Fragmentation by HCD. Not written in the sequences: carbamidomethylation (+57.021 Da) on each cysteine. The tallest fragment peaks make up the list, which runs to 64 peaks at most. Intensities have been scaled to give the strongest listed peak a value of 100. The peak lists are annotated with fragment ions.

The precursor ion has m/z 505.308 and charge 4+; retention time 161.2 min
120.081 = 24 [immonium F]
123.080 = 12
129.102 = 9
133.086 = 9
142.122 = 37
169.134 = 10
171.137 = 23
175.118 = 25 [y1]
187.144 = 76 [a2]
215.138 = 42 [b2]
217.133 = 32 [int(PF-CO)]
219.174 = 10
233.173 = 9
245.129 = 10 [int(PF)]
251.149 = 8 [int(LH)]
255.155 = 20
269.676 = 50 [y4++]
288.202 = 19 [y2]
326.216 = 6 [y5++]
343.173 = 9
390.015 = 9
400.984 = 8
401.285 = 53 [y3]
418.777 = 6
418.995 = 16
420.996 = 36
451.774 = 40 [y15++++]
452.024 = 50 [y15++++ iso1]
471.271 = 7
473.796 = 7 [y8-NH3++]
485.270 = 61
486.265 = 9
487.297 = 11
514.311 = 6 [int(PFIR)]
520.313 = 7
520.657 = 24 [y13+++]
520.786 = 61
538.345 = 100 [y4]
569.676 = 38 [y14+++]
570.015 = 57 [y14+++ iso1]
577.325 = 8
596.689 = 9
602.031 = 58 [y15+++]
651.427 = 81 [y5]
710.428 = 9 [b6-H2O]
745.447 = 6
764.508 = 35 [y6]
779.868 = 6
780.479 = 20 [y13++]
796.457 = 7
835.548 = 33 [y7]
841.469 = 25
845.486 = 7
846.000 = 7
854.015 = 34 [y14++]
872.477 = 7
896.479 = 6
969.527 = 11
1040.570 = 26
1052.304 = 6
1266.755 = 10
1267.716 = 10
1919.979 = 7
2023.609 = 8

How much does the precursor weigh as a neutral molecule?
Neutral mass: 2017.203 Da; formula: (m/z − 1.00728) × 4.

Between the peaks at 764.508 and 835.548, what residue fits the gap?
Peak-to-peak difference 71.040; matches alanine (A), residue mass 71.037.

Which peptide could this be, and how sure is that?
ITPFIRPVMQALLHIIR
Certainty: high, 99%